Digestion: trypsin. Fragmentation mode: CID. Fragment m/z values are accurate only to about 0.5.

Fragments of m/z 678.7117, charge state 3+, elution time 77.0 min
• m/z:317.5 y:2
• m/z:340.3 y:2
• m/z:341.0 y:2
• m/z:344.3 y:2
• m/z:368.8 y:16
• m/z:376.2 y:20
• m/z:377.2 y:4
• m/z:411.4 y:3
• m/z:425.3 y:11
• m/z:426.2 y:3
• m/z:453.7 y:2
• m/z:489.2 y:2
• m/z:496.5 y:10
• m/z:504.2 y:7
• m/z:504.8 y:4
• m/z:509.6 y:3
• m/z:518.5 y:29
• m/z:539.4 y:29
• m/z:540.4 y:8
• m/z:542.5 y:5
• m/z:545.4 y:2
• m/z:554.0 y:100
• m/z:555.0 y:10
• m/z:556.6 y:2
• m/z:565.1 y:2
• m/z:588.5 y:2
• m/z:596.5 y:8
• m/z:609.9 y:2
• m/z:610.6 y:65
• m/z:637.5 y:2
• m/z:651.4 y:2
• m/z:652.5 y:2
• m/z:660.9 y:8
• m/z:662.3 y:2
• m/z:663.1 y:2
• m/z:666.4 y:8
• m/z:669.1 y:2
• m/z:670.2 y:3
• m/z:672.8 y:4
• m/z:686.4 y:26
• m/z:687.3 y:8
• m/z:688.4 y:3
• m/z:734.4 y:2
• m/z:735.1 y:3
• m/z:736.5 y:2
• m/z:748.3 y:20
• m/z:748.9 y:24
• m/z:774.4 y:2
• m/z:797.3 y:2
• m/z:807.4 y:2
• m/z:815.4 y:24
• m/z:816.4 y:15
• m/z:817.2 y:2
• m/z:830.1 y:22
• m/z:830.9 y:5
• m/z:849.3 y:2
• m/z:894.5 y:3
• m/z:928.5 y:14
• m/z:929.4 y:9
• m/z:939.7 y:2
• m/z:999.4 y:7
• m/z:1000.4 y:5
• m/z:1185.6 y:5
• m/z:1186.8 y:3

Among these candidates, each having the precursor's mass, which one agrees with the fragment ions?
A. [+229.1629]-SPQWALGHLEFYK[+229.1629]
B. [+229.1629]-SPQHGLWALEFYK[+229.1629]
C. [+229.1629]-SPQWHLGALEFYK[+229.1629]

Option: B; peptide: [+229.1629]-SPQHGLWALEFYK[+229.1629].

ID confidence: 99%
Interpreted peaks: y1 376.2, y2 539.4, y3 686.4, y4 815.4, y5 928.5, y6 999.4, y7 1185.6, b3 542.5, b4++ 340.3, b5 736.5, b5++ 368.8, b6++ 425.3, b7++ 518.5, b8++ 554.0, b9++ 610.6, b11++ 748.3, b12++ 830.1, a4 651.4, y1 isotope 377.2, y2 isotope 540.4, y3 isotope 687.3, y4 isotope 816.4, y5 isotope 929.4, y6 isotope 1000.4, y7 isotope 1186.8